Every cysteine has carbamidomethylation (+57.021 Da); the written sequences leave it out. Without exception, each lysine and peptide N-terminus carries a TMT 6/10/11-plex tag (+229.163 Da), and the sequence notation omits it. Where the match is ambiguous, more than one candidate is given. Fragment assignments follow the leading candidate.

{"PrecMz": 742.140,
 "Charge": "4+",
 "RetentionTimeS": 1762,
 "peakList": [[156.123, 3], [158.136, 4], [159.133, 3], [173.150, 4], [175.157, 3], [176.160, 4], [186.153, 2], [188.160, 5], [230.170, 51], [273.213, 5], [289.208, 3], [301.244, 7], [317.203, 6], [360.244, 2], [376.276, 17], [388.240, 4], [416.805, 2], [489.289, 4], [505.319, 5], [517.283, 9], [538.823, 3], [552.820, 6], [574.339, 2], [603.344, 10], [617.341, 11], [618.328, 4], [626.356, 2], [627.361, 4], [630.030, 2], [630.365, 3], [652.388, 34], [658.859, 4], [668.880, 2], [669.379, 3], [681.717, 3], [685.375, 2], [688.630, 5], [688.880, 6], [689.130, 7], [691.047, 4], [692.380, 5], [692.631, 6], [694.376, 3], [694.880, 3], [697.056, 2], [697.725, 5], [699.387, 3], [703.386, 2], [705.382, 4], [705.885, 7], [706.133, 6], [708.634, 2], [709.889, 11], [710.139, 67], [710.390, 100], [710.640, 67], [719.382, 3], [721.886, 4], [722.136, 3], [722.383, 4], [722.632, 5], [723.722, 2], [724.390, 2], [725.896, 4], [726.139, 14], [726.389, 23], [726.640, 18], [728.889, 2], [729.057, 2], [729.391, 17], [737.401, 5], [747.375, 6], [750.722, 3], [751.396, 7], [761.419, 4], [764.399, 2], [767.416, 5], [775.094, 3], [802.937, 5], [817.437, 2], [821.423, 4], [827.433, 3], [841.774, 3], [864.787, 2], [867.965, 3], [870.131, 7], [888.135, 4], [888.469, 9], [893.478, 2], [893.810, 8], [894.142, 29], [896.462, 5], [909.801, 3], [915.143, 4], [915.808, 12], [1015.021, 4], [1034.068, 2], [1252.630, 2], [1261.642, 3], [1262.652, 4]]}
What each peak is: y(1) +K 376.28; y(2) +E 505.32; y(3) +F 652.39; y(4) +D 767.42; y(5) +E 896.46; y(6)++ +K 627.36; b(1) +S 317.20; b(2) +A 388.24; b(3) +E 517.28; b(4) +T 618.33; b(5) +E 747.38; b(6)++ +K 552.82; b(7)++ +E 617.34; a(1) 289.21; a(2) 360.24; a(3) 489.29; a(5) 719.38; prec-CH4SO++++ 726.14; tag ion 230.17; prec-CH4SO++++ isotope 726.39; prec-CH4SO++++ 2nd isotope 726.64
ID: SAETEKEM(ox)ANM(ox)KEDFEK
Probability correct: 0.99
PTMs: oxidation on M8 and oxidation on M11
Calculated mass: 2964.5232 Da
Matched intensity: 29%
From protein: Myosin-4 (Myh4, Q5SX39)
Protein positions: 846-862
Protein's organism: Mus musculus

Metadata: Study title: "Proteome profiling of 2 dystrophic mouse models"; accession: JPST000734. The sample under study is from Mus musculus. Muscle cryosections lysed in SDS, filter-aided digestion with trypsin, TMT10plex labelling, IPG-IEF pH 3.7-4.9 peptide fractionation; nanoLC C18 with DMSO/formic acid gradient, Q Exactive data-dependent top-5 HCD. Conditions of this sample: strain: C57BL/6 background; material: tibialis anterior muscle; health: mixed: healthy and Duchenne muscular dystrophy models; time: 80 weeks of age; multiplexed genotypes: wild type, mdx, mdx52 (3 mice each); fraction: IEF fraction 57. The sample was digested using trypsin. Fragmentation by HCD; spectra measured on Q Exactive.